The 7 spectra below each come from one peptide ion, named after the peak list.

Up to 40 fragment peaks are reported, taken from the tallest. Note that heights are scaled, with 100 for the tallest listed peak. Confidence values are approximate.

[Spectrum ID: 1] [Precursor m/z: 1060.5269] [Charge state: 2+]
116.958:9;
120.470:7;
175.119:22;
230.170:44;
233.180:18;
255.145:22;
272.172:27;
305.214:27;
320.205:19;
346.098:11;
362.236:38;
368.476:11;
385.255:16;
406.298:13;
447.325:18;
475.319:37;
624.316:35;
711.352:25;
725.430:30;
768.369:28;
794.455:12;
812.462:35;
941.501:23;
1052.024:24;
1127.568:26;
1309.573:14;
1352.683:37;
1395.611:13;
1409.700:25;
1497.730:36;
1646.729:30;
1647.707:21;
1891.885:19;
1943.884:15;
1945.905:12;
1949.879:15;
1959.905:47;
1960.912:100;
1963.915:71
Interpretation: [+304.2071]-GLC[+45.9877]SGPGAGEESPAATLPR
Estimated probability: 0.90
Peak assignments: {"175.119": "y1", "255.145": "y2-17", "272.172": "y2", "305.214": "whole tag", "362.236": "b1", "385.255": "y3", "447.325": "a2", "475.319": "b2", "624.316": "b3", "711.352": "b4", "725.430": "y7", "768.369": "b5", "794.455": "y8-18", "812.462": "y8", "941.501": "y9", "1127.568": "y11", "1352.683": "y14", "1395.611": "b12", "1409.700": "y15"}

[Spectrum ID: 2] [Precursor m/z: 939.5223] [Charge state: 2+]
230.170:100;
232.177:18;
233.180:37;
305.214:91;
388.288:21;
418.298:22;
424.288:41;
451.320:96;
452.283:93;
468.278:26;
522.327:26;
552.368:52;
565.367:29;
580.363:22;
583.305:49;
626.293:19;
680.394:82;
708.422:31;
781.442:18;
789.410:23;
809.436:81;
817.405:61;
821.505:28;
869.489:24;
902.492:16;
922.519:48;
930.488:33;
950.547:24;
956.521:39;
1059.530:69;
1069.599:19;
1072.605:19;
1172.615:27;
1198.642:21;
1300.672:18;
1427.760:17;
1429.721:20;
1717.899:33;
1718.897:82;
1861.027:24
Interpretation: [+304.2071]-FLDEISSTETK[+304.2071]
Estimated probability: 0.99
Mass error: +1.1 ppm; Stretches of unproven order: S7-E9
Peak assignments: {"305.214": "whole tag", "424.288": "a1", "451.320": "y1", "452.283": "b1", "552.368": "y2", "565.367": "b2", "680.394": "b3", "781.442": "a4", "809.436": "b4", "869.489": "y5", "922.519": "b5", "956.521": "y6", "1069.599": "y7", "1198.642": "y8"}

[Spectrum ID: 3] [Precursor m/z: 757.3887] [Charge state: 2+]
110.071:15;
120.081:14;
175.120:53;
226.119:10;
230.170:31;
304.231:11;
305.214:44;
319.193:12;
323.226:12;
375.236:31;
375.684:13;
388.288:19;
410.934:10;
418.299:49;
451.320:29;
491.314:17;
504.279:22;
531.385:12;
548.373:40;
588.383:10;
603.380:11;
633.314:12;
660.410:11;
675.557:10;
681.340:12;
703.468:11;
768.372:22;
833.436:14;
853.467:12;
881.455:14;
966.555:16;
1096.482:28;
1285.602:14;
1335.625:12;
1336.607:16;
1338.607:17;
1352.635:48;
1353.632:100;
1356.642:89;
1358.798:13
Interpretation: [+304.2071]-LC[+45.9877]NSLEESIR
Estimated probability: 0.90
Peak assignments: {"175.120": "y1", "305.214": "whole tag", "375.236": "y3", "418.299": "b1", "504.279": "y4", "681.340": "b3", "768.372": "b4", "833.436": "y7", "853.467": "a5", "881.455": "b5", "1096.482": "y9"}

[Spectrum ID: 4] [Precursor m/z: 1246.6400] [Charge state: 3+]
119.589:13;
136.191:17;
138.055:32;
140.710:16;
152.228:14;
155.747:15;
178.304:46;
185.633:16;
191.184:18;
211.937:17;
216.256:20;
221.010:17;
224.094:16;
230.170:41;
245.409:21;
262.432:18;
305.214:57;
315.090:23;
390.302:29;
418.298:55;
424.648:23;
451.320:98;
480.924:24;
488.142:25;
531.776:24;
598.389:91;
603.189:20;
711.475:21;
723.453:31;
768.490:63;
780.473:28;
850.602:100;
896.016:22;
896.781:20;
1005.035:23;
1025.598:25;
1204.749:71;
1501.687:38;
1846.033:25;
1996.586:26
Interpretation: [+304.2071]-IK[+304.2071]PEGAIQNNDGLYDPDC[+45.9877]DEQGLFK[+304.2071]
Estimated probability: 0.90
Peak assignments: {"305.214": "whole tag", "390.302": "a1", "418.298": "b1", "451.320": "y1", "598.389": "y2", "711.475": "y3", "723.453": "b8(2+)", "768.490": "y4", "780.473": "b9(2+)", "850.602": "b2", "1025.598": "y6", "1204.749": "b6", "1501.687": "y10", "1846.033": "b12"}

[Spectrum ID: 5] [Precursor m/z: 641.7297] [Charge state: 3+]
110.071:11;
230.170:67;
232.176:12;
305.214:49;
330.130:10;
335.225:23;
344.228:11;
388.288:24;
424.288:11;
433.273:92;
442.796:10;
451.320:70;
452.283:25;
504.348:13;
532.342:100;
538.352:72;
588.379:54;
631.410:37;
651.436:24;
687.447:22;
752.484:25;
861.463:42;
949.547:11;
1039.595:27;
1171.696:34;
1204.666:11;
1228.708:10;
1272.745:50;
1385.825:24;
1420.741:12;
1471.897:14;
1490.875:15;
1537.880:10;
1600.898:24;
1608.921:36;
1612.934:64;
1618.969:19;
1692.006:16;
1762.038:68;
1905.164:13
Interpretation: [+304.2071]-FK[+304.2071]GTETISK[+304.2071]
Estimated probability: 0.99
Mass error: +0.7 ppm; Stretches of unproven order: G3-E5
Peak assignments: {"305.214": "whole tag", "424.288": "a1", "442.796": "b2(2+)", "451.320": "y1", "452.283": "b1", "538.352": "y2", "651.436": "y3", "752.484": "y4", "1039.595": "y7", "1171.696": "b5", "1272.745": "b6", "1385.825": "b7", "1471.897": "y8"}

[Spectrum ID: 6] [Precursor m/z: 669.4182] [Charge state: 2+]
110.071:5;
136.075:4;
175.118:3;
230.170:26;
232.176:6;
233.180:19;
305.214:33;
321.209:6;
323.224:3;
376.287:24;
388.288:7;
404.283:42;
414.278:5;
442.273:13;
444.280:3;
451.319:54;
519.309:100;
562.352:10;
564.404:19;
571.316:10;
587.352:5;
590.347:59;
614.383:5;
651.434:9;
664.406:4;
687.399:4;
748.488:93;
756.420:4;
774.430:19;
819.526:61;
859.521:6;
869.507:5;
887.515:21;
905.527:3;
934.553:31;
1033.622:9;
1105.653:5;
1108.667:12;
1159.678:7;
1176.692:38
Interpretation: [+304.2071]-VDAPSLK[+304.2071]
Estimated probability: 0.99
Mass error: +0.5 ppm; Stretches of unproven order: none
Peak assignments: {"305.214": "whole tag", "376.287": "a1", "404.283": "b1", "451.319": "y1", "519.309": "b2", "562.352": "a3", "564.404": "y2", "590.347": "b3", "651.434": "y3", "687.399": "b4", "748.488": "y4", "756.420": "b5-18", "774.430": "b5", "819.526": "y5", "859.521": "a6", "869.507": "b6-18", "887.515": "b6", "934.553": "y6"}

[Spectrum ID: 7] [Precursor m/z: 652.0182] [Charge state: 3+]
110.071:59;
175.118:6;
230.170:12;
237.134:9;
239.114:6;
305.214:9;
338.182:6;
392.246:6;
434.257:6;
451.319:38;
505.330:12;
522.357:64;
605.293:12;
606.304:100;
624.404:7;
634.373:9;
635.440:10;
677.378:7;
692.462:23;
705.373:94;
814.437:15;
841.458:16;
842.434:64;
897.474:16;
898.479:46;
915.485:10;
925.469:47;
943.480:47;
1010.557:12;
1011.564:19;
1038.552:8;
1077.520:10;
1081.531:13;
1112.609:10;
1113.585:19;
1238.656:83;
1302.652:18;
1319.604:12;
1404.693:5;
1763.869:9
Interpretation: [+304.2071]-EGDVHTLGC[+45.9877]GIAK[+304.2071]
Estimated probability: 0.90
Peak assignments: {"110.071": "Imm-H", "237.134": "VH internal", "239.114": "HT internal", "305.214": "whole tag", "338.182": "VHT internal", "434.257": "b1", "451.319": "y1", "505.330": "y2-17", "522.357": "y2", "606.304": "b3", "635.440": "y3", "677.378": "a4", "692.462": "y4", "705.373": "b4", "814.437": "a5", "841.458": "y5", "842.434": "b5", "898.479": "y6", "915.485": "a6", "925.469": "b6-18", "943.480": "b6", "1011.564": "y7", "1038.552": "b7-18", "1112.609": "y8", "1113.585": "b8", "1319.604": "b10"}

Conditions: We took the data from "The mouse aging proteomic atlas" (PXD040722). The sample comes from Mus musculus. The proteins were cleaved with trypsin. Spectrometer: Orbitrap Fusion Lumos.